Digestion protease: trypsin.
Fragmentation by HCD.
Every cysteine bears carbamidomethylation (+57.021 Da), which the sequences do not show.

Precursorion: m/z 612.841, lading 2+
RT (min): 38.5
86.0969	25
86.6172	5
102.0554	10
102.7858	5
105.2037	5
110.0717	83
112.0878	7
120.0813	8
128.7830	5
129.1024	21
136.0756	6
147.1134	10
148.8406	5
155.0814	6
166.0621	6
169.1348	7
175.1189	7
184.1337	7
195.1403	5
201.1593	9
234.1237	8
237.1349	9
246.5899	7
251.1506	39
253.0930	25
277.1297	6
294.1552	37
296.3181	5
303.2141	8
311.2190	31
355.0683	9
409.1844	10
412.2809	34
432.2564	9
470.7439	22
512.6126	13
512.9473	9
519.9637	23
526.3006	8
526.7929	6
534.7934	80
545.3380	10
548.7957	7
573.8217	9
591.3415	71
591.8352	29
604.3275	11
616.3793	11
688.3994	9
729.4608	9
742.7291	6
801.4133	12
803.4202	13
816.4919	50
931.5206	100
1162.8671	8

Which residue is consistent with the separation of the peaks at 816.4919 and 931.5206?
It works out to 115.0287, which fits aspartate (D) (residue mass 115.0269).

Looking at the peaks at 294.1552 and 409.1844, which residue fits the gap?
The separation is 115.0292, consistent with aspartate (D) at residue mass 115.0269.

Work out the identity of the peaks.
147.1134 [y1], 303.2141 [y2], 432.2564 [y3], 545.3380 [y4], 616.3793 [y5], 729.4608 [y6], 816.4919 [y7], 931.5206 [y8], 534.7934 [y9^2+], 294.1552 [b2], 409.1844 [b3], 129.1024 [a1], 604.3275 [precursor-NH3^2+], 253.0930 [int. HD], 86.0969 [imm(L/I)], 102.0554 [imm(E)], 110.0717 [imm(H)], 112.0878 [imm(R-NH3)]

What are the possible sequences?
(carb)-LHDSLAIERK, high, 99%

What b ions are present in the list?
b2 and b3.

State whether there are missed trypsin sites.
Total missed: 1 (after R9).

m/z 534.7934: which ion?
The ion observed at m/z 534.7934 is y9^2+. It represents the last 9 residues (HDSLAIERK), charge 2+.